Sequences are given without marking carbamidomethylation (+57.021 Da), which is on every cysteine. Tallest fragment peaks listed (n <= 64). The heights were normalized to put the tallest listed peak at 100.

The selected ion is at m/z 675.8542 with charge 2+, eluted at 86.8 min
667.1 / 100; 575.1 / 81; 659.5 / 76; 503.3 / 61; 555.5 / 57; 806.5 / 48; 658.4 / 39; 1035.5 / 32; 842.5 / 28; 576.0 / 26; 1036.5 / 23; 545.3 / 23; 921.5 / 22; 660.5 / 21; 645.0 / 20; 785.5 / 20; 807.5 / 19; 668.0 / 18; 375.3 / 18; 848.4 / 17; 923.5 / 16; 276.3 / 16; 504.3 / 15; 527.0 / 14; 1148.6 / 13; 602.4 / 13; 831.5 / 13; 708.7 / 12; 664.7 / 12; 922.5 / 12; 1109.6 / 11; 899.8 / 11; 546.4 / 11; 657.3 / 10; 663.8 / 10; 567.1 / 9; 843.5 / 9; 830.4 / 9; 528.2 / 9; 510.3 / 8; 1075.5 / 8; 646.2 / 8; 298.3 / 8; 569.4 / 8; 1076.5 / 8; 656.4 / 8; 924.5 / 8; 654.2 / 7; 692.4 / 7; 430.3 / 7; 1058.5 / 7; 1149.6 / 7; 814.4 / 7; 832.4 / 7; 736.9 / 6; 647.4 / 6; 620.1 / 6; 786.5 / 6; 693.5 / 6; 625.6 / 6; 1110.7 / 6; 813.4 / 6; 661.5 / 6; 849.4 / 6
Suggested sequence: TTLNDFGVQVTR
Estimated probability: 99%
Mods: none | Theoretical neutral mass: 1349.6939 Da | Precursor error: -0.1 ppm | Matched intensity: 61% | Cleavages seen: 9 of 11 | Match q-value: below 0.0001 | Neutral mass: 1349.694 Da
Peak annotations:
667.1 / 100 parent-H2O++; 575.1 / 81 y(10)++; 659.5 / 76 y(6); 503.3 / 61 y(4); 555.5 / 57 ?; 806.5 / 48 y(7); 658.4 / 39 ?; 1035.5 / 32 y(9); 842.5 / 28 ?; 576.0 / 26 ?; 1036.5 / 23 y(9) isotope; 545.3 / 23 b(5); 921.5 / 22 y(8); 660.5 / 21 y(6) isotope; 645.0 / 20 ?; 785.5 / 20 ?; 807.5 / 19 y(7) isotope; 668.0 / 18 ?; 375.3 / 18 y(3); 848.4 / 17 b(8); 923.5 / 16 ?; 276.3 / 16 y(2); 504.3 / 15 y(4) isotope; 527.0 / 14 ?; 1148.6 / 13 y(10); 602.4 / 13 y(5); 831.5 / 13 b(8)-NH3; 708.7 / 12 ?; 664.7 / 12 ?; 922.5 / 12 y(8) isotope; 1109.6 / 11 ?; 899.8 / 11 ?; 546.4 / 11 b(5) isotope; 657.3 / 10 ?; 663.8 / 10 ?; 567.1 / 9 ?; 843.5 / 9 ?; 830.4 / 9 b(8)-H2O; 528.2 / 9 ?; 510.3 / 8 ?; 1075.5 / 8 b(10); 646.2 / 8 ?; 298.3 / 8 b(3)-H2O; 569.4 / 8 ?; 1076.5 / 8 ?; 656.4 / 8 ?; 924.5 / 8 ?; 654.2 / 7 ?; 692.4 / 7 b(6); 430.3 / 7 b(4); 1058.5 / 7 b(10)-NH3; 1149.6 / 7 y(10) isotope; 814.4 / 7 ?; 832.4 / 7 b(8)-NH3 isotope; 736.9 / 6 ?; 647.4 / 6 ?; 620.1 / 6 ?; 786.5 / 6 ?; 693.5 / 6 ?; 625.6 / 6 ?; 1110.7 / 6 ?; 813.4 / 6 ?; 661.5 / 6 ?; 849.4 / 6 b(8) isotope

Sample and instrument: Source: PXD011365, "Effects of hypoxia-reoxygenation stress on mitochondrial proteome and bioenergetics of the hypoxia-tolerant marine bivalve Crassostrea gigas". Material from Magallana gigas was analysed. Recorded for this sample: material: gill mitochondria; extract: phosphoprotein-enriched mitochondrial proteins. Proteolytic enzyme: trypsin. Ion dissociation was performed by CID. Fragment m/z values are accurate only to about 0.5.